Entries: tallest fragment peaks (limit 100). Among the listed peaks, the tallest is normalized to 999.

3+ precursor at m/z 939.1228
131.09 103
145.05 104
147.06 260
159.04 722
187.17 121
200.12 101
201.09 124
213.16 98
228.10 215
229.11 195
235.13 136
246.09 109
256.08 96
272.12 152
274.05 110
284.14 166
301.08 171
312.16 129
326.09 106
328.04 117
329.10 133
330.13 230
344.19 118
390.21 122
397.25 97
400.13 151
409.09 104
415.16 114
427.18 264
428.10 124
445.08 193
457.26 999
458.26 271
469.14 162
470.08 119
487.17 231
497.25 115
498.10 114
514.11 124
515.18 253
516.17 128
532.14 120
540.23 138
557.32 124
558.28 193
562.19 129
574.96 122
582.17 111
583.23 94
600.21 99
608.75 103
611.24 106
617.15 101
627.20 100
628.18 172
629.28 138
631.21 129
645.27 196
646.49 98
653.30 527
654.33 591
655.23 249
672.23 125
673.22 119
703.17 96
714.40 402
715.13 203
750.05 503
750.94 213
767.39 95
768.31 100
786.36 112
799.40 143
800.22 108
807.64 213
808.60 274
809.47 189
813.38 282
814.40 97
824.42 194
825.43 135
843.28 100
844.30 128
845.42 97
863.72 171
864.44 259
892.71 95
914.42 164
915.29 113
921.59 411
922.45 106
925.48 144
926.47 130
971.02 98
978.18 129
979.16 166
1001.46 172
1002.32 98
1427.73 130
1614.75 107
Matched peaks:
y(1)+ 147.06
y(4)+ 457.26
y(6)+ 653.30
y(7)+ 813.38
y(8)+ 914.42
y(9)+ 1001.46
y(13)+ 1427.73
y(13)++ 714.40
y(14)++ 750.05
y(15)++ 807.64
y(16)++ 864.44
y(17)++ 921.59
y(18)++ 978.18
b(2)+ 145.05
b(5)+ 532.14
b(6)+ 645.27
b(4)-H2O+ 400.13
b(5)-H2O+ 514.11
b(5)-NH3+ 515.18
b(6)-H2O+ 627.20
b(6)-NH3+ 628.18
b(8)-H2O+ 843.28
b(8)-NH3+ 844.30
imm(W) 159.04
y(4)+ isotope 458.26
y(7)+ isotope 814.40
y(8)+ isotope 915.29
y(9)+ isotope 1002.32
Suggested sequence: SGSWNLDTLDIDAPDLTSTC[Carbamidomethyl]PVPGRK - firm
Mods: carbamidomethylation on C20
Calculated mass: 2814.3494 Da
From protein: E3 ubiquitin-protein ligase TRIM21 (Trim21, Q62191)
Neutral mass: 2814.347 Da

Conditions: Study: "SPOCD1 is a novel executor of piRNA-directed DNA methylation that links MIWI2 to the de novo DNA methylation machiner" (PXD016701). The sample under study is from Mus musculus. Sample details: material: foetal testis; time: embryonic day 16.5; genotype: Spocd1 HA-tagged (Spocd1HA/+); treatment: benzonase; extract: anti-HA immunoprecipitation. The proteins had been digested by trypsin. Spectra were acquired by HCD fragmentation; the instrument was Orbitrap Fusion Lumos. Expect fragment mass errors of up to 0.5 m/z.